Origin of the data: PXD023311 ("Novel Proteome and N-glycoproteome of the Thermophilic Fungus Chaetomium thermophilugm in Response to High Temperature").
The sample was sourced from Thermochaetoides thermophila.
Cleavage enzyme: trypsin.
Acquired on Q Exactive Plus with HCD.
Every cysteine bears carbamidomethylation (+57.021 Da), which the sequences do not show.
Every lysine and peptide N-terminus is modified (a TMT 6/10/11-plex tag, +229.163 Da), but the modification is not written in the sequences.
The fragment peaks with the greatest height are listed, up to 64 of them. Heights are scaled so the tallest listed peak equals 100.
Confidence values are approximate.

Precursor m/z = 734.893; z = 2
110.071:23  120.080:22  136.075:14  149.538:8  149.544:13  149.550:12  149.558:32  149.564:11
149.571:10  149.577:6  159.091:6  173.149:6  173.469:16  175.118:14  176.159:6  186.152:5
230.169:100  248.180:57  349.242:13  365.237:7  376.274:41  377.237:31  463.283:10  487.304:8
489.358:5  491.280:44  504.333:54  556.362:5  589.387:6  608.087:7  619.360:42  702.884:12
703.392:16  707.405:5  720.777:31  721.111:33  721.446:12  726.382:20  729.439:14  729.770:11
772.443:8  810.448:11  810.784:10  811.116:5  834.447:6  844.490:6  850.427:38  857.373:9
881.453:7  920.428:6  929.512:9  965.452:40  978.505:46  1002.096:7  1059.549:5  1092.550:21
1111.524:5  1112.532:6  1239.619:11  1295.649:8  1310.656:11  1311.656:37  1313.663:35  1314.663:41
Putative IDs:
#1 FNPFN[Deamidated]DQK [confident]
Mods: deamidation on N5
Formula: C62[13C]8H103N13[15N]2O19
Monoisotopic mass: 1467.7764 Da
Bonds covered: 6 of 7
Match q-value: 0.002
Matched peaks:
m/z 230.169: cleaved tag
m/z 504.333: y(2)
m/z 978.505: y(6)
m/z 491.280: b(2)
m/z 619.360: y(3)
m/z 376.274: y(1)
m/z 965.452: b(6)
m/z 850.427: b(5)
m/z 377.237: b(1)
m/z 120.080: F immonium
m/z 1092.550: y(7)
m/z 726.382: p-17^2+
m/z 349.242: a(1)
m/z 463.283: a(2)
m/z 487.304: y(2)-17
m/z 881.453: y(5)